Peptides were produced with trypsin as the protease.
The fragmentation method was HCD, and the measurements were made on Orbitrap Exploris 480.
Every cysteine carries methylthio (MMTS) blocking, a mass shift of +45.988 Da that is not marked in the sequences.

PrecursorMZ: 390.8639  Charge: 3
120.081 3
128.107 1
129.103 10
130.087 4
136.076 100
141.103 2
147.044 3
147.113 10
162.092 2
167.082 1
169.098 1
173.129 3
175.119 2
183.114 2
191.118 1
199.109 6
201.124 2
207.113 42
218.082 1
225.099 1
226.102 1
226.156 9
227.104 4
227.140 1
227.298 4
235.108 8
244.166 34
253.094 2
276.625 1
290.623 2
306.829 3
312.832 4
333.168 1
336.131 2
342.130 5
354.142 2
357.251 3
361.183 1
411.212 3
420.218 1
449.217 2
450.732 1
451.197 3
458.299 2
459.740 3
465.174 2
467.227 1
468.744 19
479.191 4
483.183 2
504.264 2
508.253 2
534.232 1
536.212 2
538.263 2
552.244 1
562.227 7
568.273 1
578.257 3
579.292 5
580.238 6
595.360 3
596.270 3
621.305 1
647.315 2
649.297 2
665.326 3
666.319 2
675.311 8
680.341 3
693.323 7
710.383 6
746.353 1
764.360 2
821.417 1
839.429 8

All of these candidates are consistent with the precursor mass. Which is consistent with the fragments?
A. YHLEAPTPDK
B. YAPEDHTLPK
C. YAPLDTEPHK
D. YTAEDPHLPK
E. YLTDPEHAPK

Choice B, YAPEDHTLPK.

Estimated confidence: 0.99
Annotation: y1 147.113, y2 244.166, y3 357.251, y4 458.299, y5 595.360, y6 710.383, y7 839.429, y7^2+ 420.218, y8^2+ 468.744, y8^3+ 312.832, y9^2+ 504.264, b2 235.108, y1-18 129.103, y1-17 130.087, y2-18 226.156, y2-17 227.140, y7-18 821.417, y7-18^2+ 411.212, y8-18^2+ 459.740, a2 207.113, internal AP-28 141.103, internal AP 169.098, internal PE-28 199.109, internal DH-28 225.099, internal PE 227.104, internal DH 253.094, internal DHT-18 336.131, internal PED 342.130, internal DHT 354.142, internal DHTL 467.227, internal PEDH 479.191, internal EDHT 483.183, internal PEDHT 580.238, internal PEDHTL 693.323, imm Y 136.076